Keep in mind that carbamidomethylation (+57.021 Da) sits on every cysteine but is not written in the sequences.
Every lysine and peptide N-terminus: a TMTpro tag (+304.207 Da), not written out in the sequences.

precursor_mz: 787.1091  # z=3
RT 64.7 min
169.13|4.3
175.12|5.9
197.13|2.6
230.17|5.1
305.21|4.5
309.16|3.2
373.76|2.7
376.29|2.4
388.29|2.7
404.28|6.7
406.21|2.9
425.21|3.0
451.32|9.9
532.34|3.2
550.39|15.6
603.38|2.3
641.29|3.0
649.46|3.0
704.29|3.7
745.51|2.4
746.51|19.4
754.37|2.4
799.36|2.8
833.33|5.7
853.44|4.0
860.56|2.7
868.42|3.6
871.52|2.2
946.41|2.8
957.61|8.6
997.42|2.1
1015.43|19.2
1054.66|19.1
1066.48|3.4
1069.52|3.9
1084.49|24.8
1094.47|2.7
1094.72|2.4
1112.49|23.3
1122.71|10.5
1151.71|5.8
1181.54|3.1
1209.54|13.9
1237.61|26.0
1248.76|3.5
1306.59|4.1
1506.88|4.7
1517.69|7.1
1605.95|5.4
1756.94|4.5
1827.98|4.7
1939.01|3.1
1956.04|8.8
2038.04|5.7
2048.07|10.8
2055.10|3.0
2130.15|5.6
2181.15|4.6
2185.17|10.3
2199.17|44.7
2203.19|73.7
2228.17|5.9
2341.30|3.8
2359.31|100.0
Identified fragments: 175.12 -> y(1)+ +R, 425.21 -> y(3)+ +YS, 641.29 -> y(5)+ +SE, 754.37 -> y(6)+ +I, 853.44 -> y(7)+ +V, 1069.52 -> y(9)+ +SE, 1237.61 -> y(11)+ +PA, 1756.94 -> y(13)+ +SK, 1827.98 -> y(14)+ +A, 1956.04 -> y(15)+ +Q, 404.28 -> b(1)+ +V, 532.34 -> b(2)+ +Q, 603.38 -> b(3)+ +A, 1122.71 -> b(5)+ +SK, 1506.88 -> b(9)+, 1605.95 -> b(10)+ +V, 1939.01 -> y(15)-NH3+, 376.29 -> a(1)+, 1094.72 -> a(5)+, 2359.31 -> precursor+, 305.21 -> tag ion
Match: VQASKPASEVISEYSR
Estimated confidence: 0.99
Chemical formula: C91[13C]14H173N23[15N]4O33
Mass error: +0.6 ppm
Explained intensity: 34%
Bond coverage: 10 of 15
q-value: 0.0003
Precursor neutral mass: 2358.305 Da

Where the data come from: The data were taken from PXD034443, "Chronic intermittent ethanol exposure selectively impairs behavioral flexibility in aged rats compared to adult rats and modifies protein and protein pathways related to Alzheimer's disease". Biological source: Rattus norvegicus. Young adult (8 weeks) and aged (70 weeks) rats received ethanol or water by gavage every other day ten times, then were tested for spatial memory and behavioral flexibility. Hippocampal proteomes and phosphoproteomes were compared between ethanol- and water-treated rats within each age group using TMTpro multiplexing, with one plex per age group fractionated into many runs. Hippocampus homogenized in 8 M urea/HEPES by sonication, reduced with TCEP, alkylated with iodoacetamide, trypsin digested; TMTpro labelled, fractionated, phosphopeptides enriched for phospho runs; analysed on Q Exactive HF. The sample: material: hippocampus; time: young adult (8 weeks old at start); tmt mix: ethanol gavage and water gavage rats; fraction: 4. The proteins underwent trypsin digestion. Acquisition instrument: Q Exactive HF.